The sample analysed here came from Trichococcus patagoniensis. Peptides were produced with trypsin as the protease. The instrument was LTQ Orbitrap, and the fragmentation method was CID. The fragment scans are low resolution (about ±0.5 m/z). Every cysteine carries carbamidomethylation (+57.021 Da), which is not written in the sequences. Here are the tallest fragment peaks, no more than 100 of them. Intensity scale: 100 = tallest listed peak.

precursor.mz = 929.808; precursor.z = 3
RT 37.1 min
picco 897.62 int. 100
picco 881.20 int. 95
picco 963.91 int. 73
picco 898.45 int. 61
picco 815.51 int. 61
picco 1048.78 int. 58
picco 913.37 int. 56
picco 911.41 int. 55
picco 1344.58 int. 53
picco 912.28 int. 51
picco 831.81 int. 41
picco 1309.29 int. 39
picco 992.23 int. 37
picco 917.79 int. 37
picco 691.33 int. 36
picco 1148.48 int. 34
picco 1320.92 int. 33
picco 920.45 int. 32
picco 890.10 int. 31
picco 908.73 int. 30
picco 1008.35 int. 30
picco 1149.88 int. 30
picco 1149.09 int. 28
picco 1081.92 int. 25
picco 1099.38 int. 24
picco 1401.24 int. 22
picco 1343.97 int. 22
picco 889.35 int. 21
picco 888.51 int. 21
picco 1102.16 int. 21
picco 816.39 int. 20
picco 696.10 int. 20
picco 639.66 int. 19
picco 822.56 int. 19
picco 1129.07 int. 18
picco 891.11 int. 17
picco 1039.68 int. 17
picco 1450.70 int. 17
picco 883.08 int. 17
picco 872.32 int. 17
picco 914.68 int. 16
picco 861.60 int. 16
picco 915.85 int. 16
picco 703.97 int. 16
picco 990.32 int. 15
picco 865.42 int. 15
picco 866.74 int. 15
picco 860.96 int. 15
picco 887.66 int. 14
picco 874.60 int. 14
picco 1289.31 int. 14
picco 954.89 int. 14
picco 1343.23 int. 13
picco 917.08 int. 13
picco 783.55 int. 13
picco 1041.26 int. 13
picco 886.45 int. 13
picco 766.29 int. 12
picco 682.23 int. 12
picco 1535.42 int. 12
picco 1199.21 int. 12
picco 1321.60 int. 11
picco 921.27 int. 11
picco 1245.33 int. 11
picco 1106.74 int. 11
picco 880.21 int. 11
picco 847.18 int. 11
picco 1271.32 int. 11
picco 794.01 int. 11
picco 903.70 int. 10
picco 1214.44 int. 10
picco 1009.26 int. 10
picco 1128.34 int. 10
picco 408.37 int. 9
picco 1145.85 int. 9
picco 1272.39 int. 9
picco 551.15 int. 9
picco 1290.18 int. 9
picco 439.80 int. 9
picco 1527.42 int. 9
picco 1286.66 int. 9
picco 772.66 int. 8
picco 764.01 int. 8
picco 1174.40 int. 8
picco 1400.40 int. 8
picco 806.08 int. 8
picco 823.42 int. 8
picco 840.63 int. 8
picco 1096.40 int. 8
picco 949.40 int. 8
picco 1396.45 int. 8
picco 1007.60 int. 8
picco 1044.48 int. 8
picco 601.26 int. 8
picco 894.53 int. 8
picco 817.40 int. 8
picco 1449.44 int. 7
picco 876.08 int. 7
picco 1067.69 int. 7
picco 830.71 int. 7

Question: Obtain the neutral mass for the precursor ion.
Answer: The expression (m/z − 1.00728) × 3 evaluates to 2786.402 Da.

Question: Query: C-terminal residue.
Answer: Lysine (K).

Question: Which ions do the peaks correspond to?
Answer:
ion	m/z
y6	691.33
y8 +GI	861.60
y9 +F	1008.35
y23+++	830.71
b18++	963.91
b20++ +GI	1048.78
b25++	1320.92
b19++ or y18-H2O++	992.23
y9 M+1	1009.26

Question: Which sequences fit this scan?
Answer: ALISAGHHYQEALDSSVFGITTENVK
Confidence in the match: confident

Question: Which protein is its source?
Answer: Dihydrolipoyl dehydrogenase (C8U37_101220, A0A2T5IRC5), residues 57 to 82.

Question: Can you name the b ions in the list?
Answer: b18, b20 and b25.

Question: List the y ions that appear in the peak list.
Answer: y6, y8, y9 and y23.

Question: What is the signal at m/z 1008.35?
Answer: The signal at m/z 1008.35 is annotated y9: the last 9 residues (FGITTENVK), charge 1+.